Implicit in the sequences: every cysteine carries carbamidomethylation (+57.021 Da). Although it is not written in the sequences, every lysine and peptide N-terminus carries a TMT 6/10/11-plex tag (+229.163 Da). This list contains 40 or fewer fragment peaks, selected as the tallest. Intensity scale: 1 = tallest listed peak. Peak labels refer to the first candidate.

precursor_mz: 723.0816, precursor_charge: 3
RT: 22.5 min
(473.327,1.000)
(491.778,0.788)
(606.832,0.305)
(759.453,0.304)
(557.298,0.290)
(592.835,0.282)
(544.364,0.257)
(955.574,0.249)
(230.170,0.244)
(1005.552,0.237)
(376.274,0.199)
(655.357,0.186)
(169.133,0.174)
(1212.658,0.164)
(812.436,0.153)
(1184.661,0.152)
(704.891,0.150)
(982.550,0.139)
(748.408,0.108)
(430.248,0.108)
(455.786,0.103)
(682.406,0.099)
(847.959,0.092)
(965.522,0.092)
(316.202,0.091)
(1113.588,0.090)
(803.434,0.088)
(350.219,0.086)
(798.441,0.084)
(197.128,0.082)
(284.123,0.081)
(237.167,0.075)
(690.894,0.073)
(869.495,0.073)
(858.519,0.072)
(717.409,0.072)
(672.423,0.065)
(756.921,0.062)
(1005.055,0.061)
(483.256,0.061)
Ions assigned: 169.133 internal-VP-CO; 197.128 internal-VP; 230.170 intact tag; 237.167 y2^2; 284.123 internal-PAD; 350.219 b4^2; 376.274 y1; 430.248 b2; 473.327 y2; 483.256 internal-PVSQA; 491.778 b7^2; 544.364 y3; 557.298 b8^2; 606.832 b9^2; 655.357 b10^2; 672.423 y4; 682.406 b4-NH3; 704.891 b11^2; 717.409 parent-NH3^3; 748.408 b12^2; 759.453 y5; 803.434 b13-H2O^2; 812.436 b13^2; 847.959 b14^2; 858.519 y6; 869.495 y14^2; 955.574 y7; 965.522 b7-NH3; 982.550 b7; 1113.588 b8; 1184.661 a9; 1212.658 b9
Possible peptides:
1. AELRPADMVPVSQAPK, almost certain
Modifications: only the fixed ones
Elemental formula: C90[13C]8H165N23[15N]2O27S
Backbone bonds with an ion: 11 of 15
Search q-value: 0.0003
Neutral mass: 2166.223 Da

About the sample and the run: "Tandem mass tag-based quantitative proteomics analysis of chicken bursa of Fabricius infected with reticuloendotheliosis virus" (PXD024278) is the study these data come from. The biological source of the sample is Gallus gallus. Sample conditions: strain: specific-pathogen-free chicken; material: bursa of Fabricius; fraction: 5. The digestion used trypsin. MS/MS on Q Exactive Plus, fragmentation by HCD.